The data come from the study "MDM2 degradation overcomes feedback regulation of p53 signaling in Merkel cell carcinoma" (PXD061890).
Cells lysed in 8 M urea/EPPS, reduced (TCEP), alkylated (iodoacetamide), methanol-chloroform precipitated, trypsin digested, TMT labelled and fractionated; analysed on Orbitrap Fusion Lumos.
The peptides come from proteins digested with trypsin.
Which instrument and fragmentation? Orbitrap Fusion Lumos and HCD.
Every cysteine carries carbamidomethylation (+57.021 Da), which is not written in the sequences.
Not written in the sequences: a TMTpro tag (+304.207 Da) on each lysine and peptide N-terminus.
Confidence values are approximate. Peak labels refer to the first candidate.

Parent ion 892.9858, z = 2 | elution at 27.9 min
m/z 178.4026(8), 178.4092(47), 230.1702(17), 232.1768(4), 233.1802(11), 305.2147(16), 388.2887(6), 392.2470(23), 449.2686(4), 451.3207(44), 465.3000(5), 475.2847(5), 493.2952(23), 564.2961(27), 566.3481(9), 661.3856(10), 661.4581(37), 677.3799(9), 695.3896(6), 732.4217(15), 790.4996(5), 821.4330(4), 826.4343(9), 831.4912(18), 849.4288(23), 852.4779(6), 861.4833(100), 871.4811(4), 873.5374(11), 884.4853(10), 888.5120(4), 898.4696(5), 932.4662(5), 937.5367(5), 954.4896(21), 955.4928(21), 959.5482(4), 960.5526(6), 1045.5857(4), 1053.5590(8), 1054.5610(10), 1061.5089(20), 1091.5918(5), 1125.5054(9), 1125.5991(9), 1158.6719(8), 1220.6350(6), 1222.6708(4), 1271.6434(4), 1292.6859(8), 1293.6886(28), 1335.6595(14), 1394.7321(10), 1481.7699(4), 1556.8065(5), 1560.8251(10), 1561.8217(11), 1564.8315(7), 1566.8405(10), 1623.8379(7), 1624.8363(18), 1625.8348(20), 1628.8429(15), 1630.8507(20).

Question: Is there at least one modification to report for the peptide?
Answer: No, there is none to report.

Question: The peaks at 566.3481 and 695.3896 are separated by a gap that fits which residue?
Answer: Spacing 129.0415 -> glutamate (E), residue mass 129.0426.

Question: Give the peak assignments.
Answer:
  451.3207 y1
  566.3481 y2
  695.3896 y3
  826.4343 y4
  954.4896 y6
  1053.5590 y7
  1292.6859 y10
  392.2470 b1
  493.2952 b2
  661.3856 b4
  732.4217 b5
  831.4912 b6
  888.5120 b7
  959.5482 b8
  677.3799 y3-H2O
  475.2847 b2-H2O
  465.3000 a2
  884.4853 p-NH3 2+
  305.2147 whole tag
  955.4928 y6 13C
  1054.5610 y7 13C

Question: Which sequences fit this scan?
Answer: STPAAVGAMEDK
How sure: 99%
Competing matches: none close
Probable co-eluting peptide: SGDLGDM[Oxidation]EPLK (2+), giving b2 449.2686, b3 564.2961, y3 661.4581, y4 790.4996, b6 849.4288, y5 937.5367, b8 1125.5054, y8 1222.6708